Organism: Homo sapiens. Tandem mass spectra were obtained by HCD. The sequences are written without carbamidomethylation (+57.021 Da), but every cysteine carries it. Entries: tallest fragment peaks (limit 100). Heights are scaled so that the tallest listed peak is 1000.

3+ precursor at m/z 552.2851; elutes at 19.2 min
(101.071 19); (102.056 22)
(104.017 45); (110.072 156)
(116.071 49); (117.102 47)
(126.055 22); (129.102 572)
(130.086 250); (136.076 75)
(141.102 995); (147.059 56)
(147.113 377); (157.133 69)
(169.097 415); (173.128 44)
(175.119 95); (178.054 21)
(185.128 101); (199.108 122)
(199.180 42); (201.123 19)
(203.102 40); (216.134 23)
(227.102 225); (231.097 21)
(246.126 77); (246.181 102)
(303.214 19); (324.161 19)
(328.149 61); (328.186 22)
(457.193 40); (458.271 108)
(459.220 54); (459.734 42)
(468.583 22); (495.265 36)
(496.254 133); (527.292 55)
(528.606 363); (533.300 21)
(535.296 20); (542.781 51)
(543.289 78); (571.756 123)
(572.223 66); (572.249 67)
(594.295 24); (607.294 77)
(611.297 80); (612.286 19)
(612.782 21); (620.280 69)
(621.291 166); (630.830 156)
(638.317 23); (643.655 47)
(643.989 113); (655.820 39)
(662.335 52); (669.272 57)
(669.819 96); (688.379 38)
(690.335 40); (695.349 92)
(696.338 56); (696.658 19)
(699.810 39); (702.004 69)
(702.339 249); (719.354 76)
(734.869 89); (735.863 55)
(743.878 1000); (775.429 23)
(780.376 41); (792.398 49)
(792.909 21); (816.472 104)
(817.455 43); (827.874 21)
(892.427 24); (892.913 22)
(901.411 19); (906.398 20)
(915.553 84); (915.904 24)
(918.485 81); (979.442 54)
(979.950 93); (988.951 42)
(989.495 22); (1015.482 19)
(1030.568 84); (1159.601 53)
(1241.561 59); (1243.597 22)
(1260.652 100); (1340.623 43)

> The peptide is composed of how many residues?
15 residues long.

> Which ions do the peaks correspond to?
ion	m/z
immonium E	102.056
y1-H2O	129.102
y1-NH3	130.086
a2	141.102
y1	147.113
b2	169.097
y3++	173.128
PE-CO internal	199.108
ET-CO internal	203.102
PE internal	227.102
ET internal	231.097
y2	246.181
PET internal	328.149
PETE internal	457.193
y8++	458.271
y13+++	496.254
y14+++	528.606
PETED internal	572.223
y11++	630.830
PPETED internal	669.272
y12++	695.349
b13-H2O++	696.338
y13-H2O++	734.869
y13++	743.878
y14++	792.398
y7	816.472
y9	1030.568
y10	1159.601
y11	1260.652

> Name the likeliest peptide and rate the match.
APPETEDVSNRNVVK (0.99)